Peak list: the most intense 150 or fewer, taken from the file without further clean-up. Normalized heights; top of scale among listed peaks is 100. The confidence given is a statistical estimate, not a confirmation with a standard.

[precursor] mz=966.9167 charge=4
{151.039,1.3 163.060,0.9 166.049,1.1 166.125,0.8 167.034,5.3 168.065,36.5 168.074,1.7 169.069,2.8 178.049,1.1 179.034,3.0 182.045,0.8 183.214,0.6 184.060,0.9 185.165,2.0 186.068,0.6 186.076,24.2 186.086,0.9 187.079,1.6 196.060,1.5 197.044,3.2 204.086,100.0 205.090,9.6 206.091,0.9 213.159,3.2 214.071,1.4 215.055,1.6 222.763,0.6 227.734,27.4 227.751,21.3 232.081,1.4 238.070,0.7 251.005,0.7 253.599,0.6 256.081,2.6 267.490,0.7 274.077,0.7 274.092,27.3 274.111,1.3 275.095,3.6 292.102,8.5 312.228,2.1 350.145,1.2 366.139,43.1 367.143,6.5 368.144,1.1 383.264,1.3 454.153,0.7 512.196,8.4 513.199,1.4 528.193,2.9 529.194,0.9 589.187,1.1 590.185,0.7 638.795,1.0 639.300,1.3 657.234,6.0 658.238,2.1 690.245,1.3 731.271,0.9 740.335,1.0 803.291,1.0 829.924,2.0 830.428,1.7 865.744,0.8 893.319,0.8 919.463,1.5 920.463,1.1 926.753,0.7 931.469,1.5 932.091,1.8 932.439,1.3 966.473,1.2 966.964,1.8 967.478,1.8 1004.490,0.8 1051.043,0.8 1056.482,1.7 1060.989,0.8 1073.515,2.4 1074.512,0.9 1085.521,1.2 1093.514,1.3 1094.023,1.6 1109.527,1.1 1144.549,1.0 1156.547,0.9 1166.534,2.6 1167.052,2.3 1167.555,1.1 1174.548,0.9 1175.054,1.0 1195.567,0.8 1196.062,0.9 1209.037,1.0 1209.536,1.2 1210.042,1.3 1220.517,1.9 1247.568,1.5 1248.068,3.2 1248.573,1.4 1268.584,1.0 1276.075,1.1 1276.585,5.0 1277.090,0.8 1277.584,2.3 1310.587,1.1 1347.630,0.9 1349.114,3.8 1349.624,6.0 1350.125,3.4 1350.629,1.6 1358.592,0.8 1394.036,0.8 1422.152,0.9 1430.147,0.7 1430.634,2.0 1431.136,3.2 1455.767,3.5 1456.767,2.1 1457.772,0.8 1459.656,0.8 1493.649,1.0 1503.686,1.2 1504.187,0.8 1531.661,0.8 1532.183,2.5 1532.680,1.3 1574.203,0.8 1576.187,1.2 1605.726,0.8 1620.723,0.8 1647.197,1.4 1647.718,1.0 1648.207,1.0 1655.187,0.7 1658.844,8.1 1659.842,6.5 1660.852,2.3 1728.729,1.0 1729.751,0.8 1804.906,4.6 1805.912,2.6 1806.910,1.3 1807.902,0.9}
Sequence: VLVAPPSEEANTTK plus an N-glycan near 2409 Da; its composition is open [90%]
Neutral mass: 3863.638 Da
Peak annotations: 204.086 ox HexNAc; 366.139 ox HexHexNAc; 168.065 ox HexNAc-2H2O; 274.092 ox NeuAc-H2O; 186.076 ox HexNAc-H2O; 205.090 ox HexNAc 13C; 292.102 ox NeuAc; 512.196 ox HexHexNAcFuc; 1658.844 Y1; 367.143 ox HexHexNAc 13C; 1659.842 Y1 13C; 657.234 ox HexHexNAcNeuAc; 1804.906 Y1+Fuc; 275.095 ox NeuAc-H2O 13C; 1455.767 Y0; 213.159 b2; 528.193 ox Hex2HexNAc; 169.069 ox HexNAc-2H2O 13C; 1805.912 Y1+Fuc 13C; 1073.515 y10; 1660.852 Y1 13C2; 1456.767 Y0 13C; 312.228 b3; 658.238 ox HexHexNAcNeuAc 13C; 185.165 a2; 829.924 Y1^2; 1056.482 y10-NH3; 830.428 Y1^2 13C; 187.079 ox HexNAc-H2O 13C; 1094.023 Y4^2 13C; 931.469 Y2^2; 513.199 ox HexHexNAcFuc 13C; 383.264 b4; 1806.910 Y1+Fuc 13C2; 1093.514 Y4^2; 368.144 ox HexHexNAc 13C2; 186.086 int AN; 529.194 ox Hex2HexNAc 13C; 1807.902 Y1+Fuc 13C3; 1074.512 y10 13C; 206.091 ox HexNAc 13C2; 1457.772 Y0 13C2

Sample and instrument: Proteolytic enzyme: trypsin. Fragmentation | HCD.